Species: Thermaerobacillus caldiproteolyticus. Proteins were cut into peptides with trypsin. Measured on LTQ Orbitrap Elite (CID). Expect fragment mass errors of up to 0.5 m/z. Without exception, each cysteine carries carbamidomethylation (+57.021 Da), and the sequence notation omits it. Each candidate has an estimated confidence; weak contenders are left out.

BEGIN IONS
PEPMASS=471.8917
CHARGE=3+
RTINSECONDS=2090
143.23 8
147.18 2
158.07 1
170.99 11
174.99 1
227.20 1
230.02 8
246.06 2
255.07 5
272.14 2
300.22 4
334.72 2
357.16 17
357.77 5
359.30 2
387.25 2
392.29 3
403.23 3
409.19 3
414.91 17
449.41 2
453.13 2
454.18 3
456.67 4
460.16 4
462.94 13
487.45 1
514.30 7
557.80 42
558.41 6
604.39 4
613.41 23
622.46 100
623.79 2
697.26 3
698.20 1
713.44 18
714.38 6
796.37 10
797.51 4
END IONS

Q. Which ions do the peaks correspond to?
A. y(6)²⁺ 334.72; y(7)²⁺ 392.29; y(8)²⁺ 456.67; y(10)²⁺ 557.80; y(11)²⁺ 622.46; b(2) 170.99; b(3) 300.22; a(2) 143.23; a(3) 272.14; y(11)-H2O²⁺ or b(6)-H2O 613.41

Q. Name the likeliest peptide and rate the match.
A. GLESDEDGSHVIR
Certainty: 99%
Alternative assignments: -

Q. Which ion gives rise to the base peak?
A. For m/z 622.46, the assignment is y(11)²⁺: the last 11 residues (ESDEDGSHVIR), charge 2+.

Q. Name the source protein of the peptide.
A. Triacylglycerol esterase/lipase EstA (Alpha/beta hydrolase family) (HNR31_000822, A0A7V9Z4R9), residues 300 to 312.

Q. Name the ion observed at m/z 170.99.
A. Assignment for m/z 170.99: b(2), i.e. the first 2 residues (GL), charge 1+.

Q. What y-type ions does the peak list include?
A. y6, y7, y8, y10 and y11.